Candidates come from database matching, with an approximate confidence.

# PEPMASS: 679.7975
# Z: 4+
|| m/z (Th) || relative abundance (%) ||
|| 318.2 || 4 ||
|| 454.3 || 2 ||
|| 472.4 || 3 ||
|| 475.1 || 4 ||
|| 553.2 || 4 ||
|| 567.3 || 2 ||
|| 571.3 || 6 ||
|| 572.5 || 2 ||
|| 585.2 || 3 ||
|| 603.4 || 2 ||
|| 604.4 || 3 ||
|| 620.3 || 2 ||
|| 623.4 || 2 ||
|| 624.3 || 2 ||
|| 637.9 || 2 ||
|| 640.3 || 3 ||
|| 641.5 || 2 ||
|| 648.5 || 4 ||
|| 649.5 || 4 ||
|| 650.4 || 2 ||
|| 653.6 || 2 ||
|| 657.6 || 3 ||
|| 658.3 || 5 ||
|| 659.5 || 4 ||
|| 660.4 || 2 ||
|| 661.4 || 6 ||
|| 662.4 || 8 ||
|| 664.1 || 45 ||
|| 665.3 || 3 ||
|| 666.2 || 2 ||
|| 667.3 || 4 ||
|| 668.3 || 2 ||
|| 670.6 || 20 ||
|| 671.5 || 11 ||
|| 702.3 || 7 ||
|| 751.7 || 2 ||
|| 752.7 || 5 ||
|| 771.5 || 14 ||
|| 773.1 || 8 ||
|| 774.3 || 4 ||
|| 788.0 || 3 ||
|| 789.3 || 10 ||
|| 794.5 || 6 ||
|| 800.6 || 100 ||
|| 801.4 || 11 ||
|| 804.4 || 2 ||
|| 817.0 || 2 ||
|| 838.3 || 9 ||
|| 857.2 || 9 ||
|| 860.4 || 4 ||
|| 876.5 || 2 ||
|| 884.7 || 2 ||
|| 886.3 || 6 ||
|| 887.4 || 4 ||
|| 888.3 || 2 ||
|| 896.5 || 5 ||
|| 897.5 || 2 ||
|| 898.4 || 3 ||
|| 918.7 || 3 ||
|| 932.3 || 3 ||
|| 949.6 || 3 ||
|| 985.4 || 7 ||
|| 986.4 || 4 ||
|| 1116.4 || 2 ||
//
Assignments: y5+ at 604.4, y7+ +EA at 804.4, y13++ at 788.0, y20+++ at 771.5, y21+++ +S at 800.6, y22+++ +I at 838.3, y23+++ +G at 857.2, b3+ +M[+15.9949]GI at 318.2
ID: M[+15.9949]GISGPEGHEMC[+57.0215]RPEEVEAEATQR (confidence 55%); or QC[+57.0215]EADGRDNEGTSYC[+57.0215]QAGASALVTR (confidence 10%)

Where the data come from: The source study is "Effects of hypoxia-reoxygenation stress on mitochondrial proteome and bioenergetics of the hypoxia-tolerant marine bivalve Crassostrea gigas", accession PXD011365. In terms of species, the sample is from Magallana gigas. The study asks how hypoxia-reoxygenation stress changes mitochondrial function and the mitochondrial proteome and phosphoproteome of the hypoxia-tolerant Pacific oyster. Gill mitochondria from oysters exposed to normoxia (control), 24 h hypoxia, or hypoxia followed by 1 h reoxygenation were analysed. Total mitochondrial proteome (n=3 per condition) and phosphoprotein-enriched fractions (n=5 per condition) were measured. Sample conditions: material: gill mitochondria; extract: phosphoprotein-enriched mitochondrial proteins. Proteolytic enzyme: trypsin. Low-resolution MS/MS; allow 0.5 m/z on fragment masses.